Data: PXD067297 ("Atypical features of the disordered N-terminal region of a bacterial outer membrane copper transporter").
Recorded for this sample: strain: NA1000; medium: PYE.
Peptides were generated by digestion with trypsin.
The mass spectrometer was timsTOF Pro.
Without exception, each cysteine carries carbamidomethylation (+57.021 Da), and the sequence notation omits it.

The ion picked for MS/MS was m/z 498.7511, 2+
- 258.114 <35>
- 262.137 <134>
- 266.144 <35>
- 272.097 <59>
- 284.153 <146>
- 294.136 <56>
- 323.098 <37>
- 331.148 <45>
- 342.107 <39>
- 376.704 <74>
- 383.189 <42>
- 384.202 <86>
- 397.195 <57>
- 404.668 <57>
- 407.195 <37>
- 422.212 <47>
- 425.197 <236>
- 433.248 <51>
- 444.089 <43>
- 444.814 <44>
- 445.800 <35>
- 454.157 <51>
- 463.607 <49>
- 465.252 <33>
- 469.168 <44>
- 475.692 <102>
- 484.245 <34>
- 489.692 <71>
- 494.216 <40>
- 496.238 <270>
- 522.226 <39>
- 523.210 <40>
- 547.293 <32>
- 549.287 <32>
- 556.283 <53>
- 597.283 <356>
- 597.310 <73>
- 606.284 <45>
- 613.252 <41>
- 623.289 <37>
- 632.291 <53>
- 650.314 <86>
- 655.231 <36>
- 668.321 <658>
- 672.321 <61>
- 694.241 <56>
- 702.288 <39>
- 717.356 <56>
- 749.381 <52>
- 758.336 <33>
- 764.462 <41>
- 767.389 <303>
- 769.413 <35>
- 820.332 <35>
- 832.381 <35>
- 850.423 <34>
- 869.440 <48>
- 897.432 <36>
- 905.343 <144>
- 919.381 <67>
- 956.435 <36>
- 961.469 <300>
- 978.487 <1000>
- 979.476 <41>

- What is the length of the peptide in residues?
  It has 9 residues.

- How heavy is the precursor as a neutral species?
  995.488 Da; that is (m/z − 1.00728) times 2.

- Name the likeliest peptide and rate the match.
  QTVATAYDK (99%)

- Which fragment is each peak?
  - 262.14: y2
- 425.20: y3
- 496.24: y4
- 597.28: y5
- 668.32: y6
- 767.39: y7
- 384.20: y7++
- 407.20: y3-H2O
- 650.31: y6-H2O
- 749.38: y7-H2O
- 850.42: y8-H2O
- 383.19: b4-NH3
- 484.25: b5-NH3
- 717.36: b7-H2O
- 832.38: b8-H2O